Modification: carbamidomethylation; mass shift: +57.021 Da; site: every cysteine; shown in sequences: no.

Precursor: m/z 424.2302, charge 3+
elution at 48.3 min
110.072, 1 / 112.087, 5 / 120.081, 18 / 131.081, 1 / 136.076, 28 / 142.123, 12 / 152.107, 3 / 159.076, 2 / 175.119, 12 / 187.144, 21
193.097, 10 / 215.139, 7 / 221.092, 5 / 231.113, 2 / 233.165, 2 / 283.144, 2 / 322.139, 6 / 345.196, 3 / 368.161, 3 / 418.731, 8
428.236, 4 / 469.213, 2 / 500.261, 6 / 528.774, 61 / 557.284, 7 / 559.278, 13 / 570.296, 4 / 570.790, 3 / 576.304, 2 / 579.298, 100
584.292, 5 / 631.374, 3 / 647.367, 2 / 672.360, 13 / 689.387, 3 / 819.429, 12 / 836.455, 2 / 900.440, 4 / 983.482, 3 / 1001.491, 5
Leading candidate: ITGYFLMNRR
ID confidence: 0.99
Modifications: none; Monoisotopic mass: 1269.6652 Da; Explained intensity: 87%; Bond coverage: 7 of 9; From protein: Hematopoietic progenitor cell antigen CD34 (CD34, P28906); Residues: 306-315; Protein's organism: Homo sapiens; Measured neutral mass: 1269.669 Da; Residues whose order the peaks leave open: M7-R9
Assignments: {"175.119": "y1", "576.304": "y4", "689.387": "y5", "345.196": "y5^2", "836.455": "y6", "418.731": "y6^2", "500.261": "y7^2", "528.774": "y8^2", "579.298": "y9^2", "215.139": "b2", "428.236": "y3-NH3", "559.278": "y4-NH3", "672.360": "y5-NH3", "819.429": "y6-NH3", "570.296": "y9-H2O^2", "570.790": "y9-NH3^2", "187.144": "a2", "131.081": "int. TG-CO", "159.076": "int. TG", "193.097": "int. GY-CO", "221.092": "int. GY", "322.139": "int. TGY", "368.161": "int. GYF", "112.087": "Imm-R-NH3", "120.081": "Imm-F", "136.076": "Imm-Y"}

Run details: Source organism: Homo sapiens. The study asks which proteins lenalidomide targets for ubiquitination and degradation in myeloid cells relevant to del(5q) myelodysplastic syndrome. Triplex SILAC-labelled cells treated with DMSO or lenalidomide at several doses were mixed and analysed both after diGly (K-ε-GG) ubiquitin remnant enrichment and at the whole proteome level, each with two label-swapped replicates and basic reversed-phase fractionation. Experimental condition: extract: whole proteome; method: triplex SILAC (light/medium/heavy), basic reversed-phase fractionation, Q Exactive; silac mix: light DMSO, medium lenalidomide 1 uM, heavy lenalidomide 10 uM; fraction: 04. Peptide fragmentation: HCD.